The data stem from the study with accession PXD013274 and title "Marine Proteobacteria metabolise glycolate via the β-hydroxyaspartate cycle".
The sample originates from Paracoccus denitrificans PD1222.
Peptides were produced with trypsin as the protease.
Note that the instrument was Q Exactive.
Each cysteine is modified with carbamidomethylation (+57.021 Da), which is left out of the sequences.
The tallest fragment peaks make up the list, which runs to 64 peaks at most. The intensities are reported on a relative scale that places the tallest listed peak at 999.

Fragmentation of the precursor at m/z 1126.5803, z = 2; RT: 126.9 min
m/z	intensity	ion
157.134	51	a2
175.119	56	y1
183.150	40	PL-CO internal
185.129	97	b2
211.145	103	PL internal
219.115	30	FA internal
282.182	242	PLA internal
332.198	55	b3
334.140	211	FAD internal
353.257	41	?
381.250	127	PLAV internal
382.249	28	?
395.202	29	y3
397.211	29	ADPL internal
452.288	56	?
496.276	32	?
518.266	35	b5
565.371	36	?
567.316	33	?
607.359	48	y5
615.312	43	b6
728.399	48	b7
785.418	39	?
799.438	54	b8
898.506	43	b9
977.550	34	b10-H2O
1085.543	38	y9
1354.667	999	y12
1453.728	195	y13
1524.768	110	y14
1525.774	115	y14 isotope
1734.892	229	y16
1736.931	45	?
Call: AIFADPLAVPTAESFDLVGYR
Match probability: 0.99
Other possibilities: n/a
Modified residues: none
Calculated monoisotopic mass: 2251.1525 Da
Intensity explained: 91%
Cleavages seen: 11 of 20
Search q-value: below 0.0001
Protein: Carbohydrate ABC transporter membrane protein 2, CUT1 family (Pden_2470, A1B4W3)
Residues: 42-62
Protein's organism: Paracoccus denitrificans
Residues whose order the peaks leave open: A1-I2, A4-D5, P10-A12, E13-D16, L17-V18, G19-Y20